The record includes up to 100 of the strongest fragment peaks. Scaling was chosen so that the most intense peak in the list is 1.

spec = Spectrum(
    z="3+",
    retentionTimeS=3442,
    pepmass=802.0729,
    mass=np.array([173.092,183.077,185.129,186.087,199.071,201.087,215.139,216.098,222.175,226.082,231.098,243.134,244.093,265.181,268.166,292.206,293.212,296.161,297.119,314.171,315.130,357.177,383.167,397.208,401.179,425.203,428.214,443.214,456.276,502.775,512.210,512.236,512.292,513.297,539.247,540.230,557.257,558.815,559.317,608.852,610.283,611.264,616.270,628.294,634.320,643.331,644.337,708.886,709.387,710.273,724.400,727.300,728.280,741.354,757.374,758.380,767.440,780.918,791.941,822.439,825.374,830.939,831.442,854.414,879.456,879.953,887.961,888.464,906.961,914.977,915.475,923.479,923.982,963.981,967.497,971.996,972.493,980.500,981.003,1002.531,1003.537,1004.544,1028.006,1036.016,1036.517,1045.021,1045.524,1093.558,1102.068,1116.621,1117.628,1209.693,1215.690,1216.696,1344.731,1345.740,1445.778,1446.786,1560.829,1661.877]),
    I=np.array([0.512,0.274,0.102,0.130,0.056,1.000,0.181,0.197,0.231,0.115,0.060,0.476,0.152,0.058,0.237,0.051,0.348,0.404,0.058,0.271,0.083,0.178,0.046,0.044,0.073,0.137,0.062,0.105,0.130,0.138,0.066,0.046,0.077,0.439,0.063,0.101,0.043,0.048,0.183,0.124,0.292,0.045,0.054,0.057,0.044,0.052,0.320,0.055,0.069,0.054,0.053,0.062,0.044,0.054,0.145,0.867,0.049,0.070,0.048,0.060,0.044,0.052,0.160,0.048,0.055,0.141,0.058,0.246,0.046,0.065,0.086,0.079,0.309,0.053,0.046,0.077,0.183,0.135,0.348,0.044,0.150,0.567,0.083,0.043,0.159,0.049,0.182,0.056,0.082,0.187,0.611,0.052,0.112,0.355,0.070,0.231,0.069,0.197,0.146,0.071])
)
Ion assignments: {"724.40": "y14++", "201.09": "b2+ +Q(+0.98)A", "314.17": "b3+ +L", "443.21": "b4+ +E", "557.26": "b5+ +N", "628.29": "b6+ +A", "915.48": "y18-H2O++", "972.49": "y19-H2O++", "1093.56": "y21-H2O++", "183.08": "b2-H2O+", "296.16": "b3-H2O+", "425.20": "b4-H2O+", "539.25": "b5-H2O+", "540.23": "b5-NH3+", "610.28": "b6-H2O+", "611.26": "b6-NH3+", "825.37": "b8-H2O+", "173.09": "a2+", "216.10": "internal-GSA", "297.12": "internal-ENA-H2O", "315.13": "internal-ENA", "357.18": "internal-LEN", "401.18": "internal-NANT", "428.21": "internal-ALEN"}
Call: Q(+0.98)ALENANTNTEVLKNMGSAAKAK (probable, 90%)
Mods: deamidation on Q1
Precursor mass error: -4.0 ppm
Matched intensity: 29%
Species: Homo sapiens
Neutral mass: 2403.197 Da
Order not fixed by the main ion series: Q1-A2, N7-N9, T10-K23

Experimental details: The sample material stems from Homo sapiens. Sample details: strain: A549; material: cells; treatment: TNF-alpha; extract: diGly ubiquitin remnant enrichment, SCX fractionation; method: SILAC labelling; fraction: 2. The peptide ions were fragmented by HCD.